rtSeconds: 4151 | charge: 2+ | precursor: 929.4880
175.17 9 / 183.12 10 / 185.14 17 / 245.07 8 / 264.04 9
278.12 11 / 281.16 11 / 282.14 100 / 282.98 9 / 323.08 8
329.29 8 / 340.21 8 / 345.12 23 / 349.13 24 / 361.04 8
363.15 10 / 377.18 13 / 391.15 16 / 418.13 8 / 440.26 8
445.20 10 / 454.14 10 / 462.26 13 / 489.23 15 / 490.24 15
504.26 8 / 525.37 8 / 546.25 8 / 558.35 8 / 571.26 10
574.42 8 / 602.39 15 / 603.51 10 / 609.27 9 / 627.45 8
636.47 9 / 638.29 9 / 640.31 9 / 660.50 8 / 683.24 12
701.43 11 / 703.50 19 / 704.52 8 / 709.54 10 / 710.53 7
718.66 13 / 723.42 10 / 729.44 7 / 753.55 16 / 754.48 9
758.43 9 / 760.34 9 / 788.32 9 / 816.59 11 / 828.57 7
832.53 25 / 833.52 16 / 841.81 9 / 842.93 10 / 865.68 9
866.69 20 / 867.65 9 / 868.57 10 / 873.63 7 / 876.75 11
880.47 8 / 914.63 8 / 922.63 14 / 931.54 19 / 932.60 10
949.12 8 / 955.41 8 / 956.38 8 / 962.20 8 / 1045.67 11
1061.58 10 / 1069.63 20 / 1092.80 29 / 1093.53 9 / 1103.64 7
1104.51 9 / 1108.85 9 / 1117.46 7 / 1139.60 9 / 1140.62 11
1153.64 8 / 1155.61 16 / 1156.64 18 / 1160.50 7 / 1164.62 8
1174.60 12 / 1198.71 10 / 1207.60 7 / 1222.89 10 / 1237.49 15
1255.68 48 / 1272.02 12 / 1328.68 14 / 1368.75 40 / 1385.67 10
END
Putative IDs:
1. VGGYILGEFGNLIAGDPR(+10.01) (very strong, 99%)
Molecular formula: C78[13C]6H130N18[15N]4O25
Theoretical neutral mass: 1856.9660 Da
Assignments: 185.14 is y1, 282.14 is y2, 349.13 is a4, 377.18 is b4, 454.14 is y4, 462.26 is a5, 490.24 is b5, 525.37 is y5, 638.29 is y6, 660.50 is b7, 922.63 is y9, 1069.63 is y10, 1198.71 is y11, 1255.68 is y12, 1368.75 is y13

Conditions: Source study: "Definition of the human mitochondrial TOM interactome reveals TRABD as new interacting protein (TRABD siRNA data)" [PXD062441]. organism=Homo sapiens. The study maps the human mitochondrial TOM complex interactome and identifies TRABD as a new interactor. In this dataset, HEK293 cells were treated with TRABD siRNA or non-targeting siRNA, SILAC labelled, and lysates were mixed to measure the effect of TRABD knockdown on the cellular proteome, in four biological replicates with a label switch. Conditions of this sample: strain: HEK293 Flp-In T-REx; material: whole cell lysate; medium: SILAC DMEM high glucose with 10% dialyzed FBS; time: 72 h after siRNA transfection; silac mix: TRABD siRNA versus non-targeting siRNA. Proteins were subjected to digestion with trypsin. Acquisition details: instrument Orbitrap Ascend, fragmentation HCD. The fragment scans are low resolution (about ±0.5 m/z).